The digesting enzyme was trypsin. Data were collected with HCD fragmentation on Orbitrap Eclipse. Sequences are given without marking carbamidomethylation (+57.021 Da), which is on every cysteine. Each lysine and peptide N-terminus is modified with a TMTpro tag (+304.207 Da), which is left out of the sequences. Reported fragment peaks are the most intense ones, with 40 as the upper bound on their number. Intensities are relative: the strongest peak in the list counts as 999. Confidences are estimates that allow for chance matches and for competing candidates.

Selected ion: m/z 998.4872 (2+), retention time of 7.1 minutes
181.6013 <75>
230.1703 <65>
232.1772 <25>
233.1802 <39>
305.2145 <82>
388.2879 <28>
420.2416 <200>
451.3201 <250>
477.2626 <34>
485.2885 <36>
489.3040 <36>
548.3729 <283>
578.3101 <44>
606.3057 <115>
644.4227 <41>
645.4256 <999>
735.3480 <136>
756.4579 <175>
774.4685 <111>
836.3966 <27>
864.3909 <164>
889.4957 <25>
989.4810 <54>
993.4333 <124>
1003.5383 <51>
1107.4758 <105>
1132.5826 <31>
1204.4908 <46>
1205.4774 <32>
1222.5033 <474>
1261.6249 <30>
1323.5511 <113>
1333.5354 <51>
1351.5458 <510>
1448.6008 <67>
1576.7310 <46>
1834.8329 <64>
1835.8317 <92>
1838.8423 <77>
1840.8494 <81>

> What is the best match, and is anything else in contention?
DGEEEENDEPPK
Match confidence: 0.99

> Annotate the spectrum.
305.2145,intact tag
420.2416,b1
451.3201,y1
477.2626,b2
548.3729,y2
578.3101,a3
606.3057,b3
645.4256,y3
735.3480,b4
756.4579,y4-H2O
774.4685,y4
836.3966,a5
864.3909,b5
889.4957,y5
989.4810,precursor-H2O 2+
993.4333,b6
1003.5383,y6
1107.4758,b7
1132.5826,y7
1204.4908,b8-H2O
1205.4774,b8-NH3
1222.5033,b8
1261.6249,y8
1323.5511,a9
1333.5354,b9-H2O
1351.5458,b9
1448.6008,b10
1576.7310,y11

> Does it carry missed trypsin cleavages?
None were missed.

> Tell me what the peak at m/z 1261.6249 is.
The peak at m/z 1261.6249 is the ion y8, which here means the last 8 residues (EENDEPPK), charge 1+.